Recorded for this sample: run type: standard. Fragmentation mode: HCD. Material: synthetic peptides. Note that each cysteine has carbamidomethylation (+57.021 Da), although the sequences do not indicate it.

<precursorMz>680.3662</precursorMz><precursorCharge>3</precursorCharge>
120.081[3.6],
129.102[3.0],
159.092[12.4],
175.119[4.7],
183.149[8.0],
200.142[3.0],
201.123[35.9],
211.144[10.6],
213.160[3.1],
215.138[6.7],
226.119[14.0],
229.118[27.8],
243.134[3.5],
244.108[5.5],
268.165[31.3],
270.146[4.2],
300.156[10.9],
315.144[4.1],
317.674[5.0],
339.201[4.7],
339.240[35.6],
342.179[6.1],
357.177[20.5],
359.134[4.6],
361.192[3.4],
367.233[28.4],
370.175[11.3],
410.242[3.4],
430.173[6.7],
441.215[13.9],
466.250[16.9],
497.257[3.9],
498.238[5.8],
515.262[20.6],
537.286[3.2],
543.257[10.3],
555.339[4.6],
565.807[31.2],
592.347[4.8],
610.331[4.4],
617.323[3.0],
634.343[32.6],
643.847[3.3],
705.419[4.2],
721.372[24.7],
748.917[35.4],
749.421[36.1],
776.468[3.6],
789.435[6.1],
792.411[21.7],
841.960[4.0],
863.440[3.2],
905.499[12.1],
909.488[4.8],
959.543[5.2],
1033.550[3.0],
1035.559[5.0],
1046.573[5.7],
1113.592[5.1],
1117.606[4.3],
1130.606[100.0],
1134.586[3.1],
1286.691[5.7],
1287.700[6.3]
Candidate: DLAGWPLGVPQLASPAPGHR
Assignment confidence: 99%
Alternative assignments: -
Calculated mass: 2038.0748 Da; Precursor error: +0.9 ppm; Backbone bonds with an ion: 14 of 19
Peak labels:
y_1 175.12
y_4 466.25
y_5 537.29
y_6 634.34
y_6^2+ 317.67
y_7 721.37
y_7^2+ 361.19
y_8 792.41
y_9 905.50
y_10 1033.55
y_11 1130.61
y_11^2+ 565.81
y_13 1286.69
y_13^2+ 643.85
y_15^2+ 748.92
y_16^2+ 841.96
b_2 229.12
b_3 300.16
b_4 357.18
b_5 543.26
b_9 909.49
b_11 1134.59
y_6-NH3 617.32
y_11-NH3 1113.59
a_2 201.12
a_5 515.26
internal PL-CO 183.15
internal PL 211.14
internal PQ 226.12
internal GW 244.11
internal PLG 268.17
internal AGW 315.14
internal PQL 339.20
internal PLGV 367.23
internal PQLA 410.24
internal PLGVPQ 592.35
imm. W 159.09
y_15^2+ isotope 749.42
y_13 isotope 1287.70